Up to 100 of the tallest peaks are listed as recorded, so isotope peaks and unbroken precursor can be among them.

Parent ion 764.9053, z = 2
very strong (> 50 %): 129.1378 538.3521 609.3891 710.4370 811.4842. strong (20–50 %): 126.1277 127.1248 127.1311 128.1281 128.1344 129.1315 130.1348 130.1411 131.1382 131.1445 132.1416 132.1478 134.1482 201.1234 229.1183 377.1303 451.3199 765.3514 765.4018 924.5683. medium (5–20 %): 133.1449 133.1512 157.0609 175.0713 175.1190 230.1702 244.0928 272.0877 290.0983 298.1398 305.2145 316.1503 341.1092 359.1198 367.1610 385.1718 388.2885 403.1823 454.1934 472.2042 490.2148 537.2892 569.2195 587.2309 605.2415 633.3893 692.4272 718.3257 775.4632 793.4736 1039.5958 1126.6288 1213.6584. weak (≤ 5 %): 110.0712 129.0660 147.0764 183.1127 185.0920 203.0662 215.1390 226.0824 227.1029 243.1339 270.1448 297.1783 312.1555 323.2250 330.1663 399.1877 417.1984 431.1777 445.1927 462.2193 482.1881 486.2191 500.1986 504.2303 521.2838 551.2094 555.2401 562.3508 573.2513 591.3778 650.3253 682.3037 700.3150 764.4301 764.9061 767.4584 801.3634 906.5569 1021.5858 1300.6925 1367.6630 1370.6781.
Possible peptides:
* DLSSSDLTTASK(tmtpro) (very strong, 99%)
Mods: a TMTpro tag on K12; Formula: C57[13C]7H110N14[15N]2O26; Calculated mass: 1527.7953 Da; Mass error: +0.5 ppm; Explained intensity: 83%; Bonds covered: 10 of 11; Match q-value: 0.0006; Measured neutral mass: 1527.796 Da
Peaks accounted for:
m/z 451.32: y1
m/z 538.35: y2
m/z 609.39: y3
m/z 710.44: y4
m/z 811.48: y5
m/z 924.57: y6
m/z 1039.60: y7
m/z 1126.63: y8
m/z 1213.66: y9
m/z 1300.69: y10
m/z 229.12: b2
m/z 316.15: b3
m/z 403.18: b4
m/z 490.21: b5
m/z 605.24: b6
m/z 718.33: b7
m/z 591.38: y3-H2O
m/z 692.43: y4-H2O
m/z 793.47: y5-H2O
m/z 906.56: y6-H2O
m/z 1021.59: y7-H2O
m/z 298.14: b3-H2O
m/z 385.17: b4-H2O
m/z 472.20: b5-H2O
m/z 587.23: b6-H2O
m/z 700.32: b7-H2O
m/z 801.36: b8-H2O
m/z 201.12: a2
m/z 462.22: a5
m/z 764.91: precursor++
m/z 147.08: int SS-CO
m/z 157.06: int SS-H2O
m/z 175.07: int SS
m/z 203.07: int SD
m/z 215.14: int LT
m/z 272.09: int SSD-H2O
m/z 290.10: int SSD
m/z 312.16: int DLT-H2O
m/z 330.17: int DLT
m/z 377.13: int SSSD
m/z 417.20: int SDLT
m/z 305.21: cleaved tag
m/z 126.13: tag reporter
m/z 127.12: tag reporter
m/z 127.13: tag reporter
m/z 128.13: tag reporter
m/z 128.13: tag reporter
m/z 129.13: tag reporter
m/z 129.14: tag reporter
m/z 130.13: tag reporter
m/z 130.14: tag reporter
m/z 131.14: tag reporter
m/z 131.14: tag reporter
m/z 132.14: tag reporter
m/z 132.15: tag reporter
m/z 133.14: tag reporter
m/z 133.15: tag reporter
m/z 134.15: tag reporter

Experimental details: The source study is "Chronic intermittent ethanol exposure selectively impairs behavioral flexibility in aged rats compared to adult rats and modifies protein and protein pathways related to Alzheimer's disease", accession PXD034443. Derived from Rattus norvegicus. Conditions of this sample: material: hippocampus; time: young adult (8 weeks old at start); tmt mix: ethanol gavage and water gavage rats; fraction: 12. The protease here was trypsin. The experiment used Q Exactive HF as its mass spectrometer.